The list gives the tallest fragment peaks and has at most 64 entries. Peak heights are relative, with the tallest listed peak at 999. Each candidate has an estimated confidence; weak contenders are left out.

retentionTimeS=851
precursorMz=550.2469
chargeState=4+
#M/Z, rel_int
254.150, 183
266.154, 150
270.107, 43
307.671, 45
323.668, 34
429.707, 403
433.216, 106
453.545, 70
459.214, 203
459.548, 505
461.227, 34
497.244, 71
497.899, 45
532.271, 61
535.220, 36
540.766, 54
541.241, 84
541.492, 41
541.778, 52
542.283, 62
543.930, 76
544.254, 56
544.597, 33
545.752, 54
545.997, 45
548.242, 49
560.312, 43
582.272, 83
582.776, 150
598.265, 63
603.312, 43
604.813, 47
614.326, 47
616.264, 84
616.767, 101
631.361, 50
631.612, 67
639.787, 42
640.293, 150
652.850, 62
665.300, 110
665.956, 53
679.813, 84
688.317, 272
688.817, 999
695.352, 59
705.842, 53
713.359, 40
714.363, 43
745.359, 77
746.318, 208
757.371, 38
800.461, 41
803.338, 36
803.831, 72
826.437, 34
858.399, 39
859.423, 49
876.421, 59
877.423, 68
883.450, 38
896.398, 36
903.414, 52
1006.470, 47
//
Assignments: 266.154 -> y4^2; 323.668 -> y5^2; 858.399 -> y7; 429.707 -> y7^2; 616.264 -> y10^2; 746.318 -> y12^2; 803.831 -> y13^2; 896.398 -> y15^2; 631.612 -> y16^3; 665.300 -> y17^3; 545.752 -> parent-H2O^4; 545.997 -> parent-NH3^4; 616.767 -> y10^2 iso1
Suggested sequence: GFTTGKDPYEEDPDDARER
ID confidence: 0.99
Alternatives: nothing close
Modifications: none
Precursor error: +1.1 ppm
Matched intensity: 22%
Taxon: Myxococcus xanthus
Order not fixed by the main ion series: G1-F2, G5-K6, P8-Y9, E10-D12, P13-D14, A16-R19

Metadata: Organism: Myxococcus xanthus DK 1622. Sample details: strain: DK1622 background; material: cells. The enzyme used for digestion was trypsin. Fragmentation was carried out by HCD, with Orbitrap Exploris 480 as the instrument.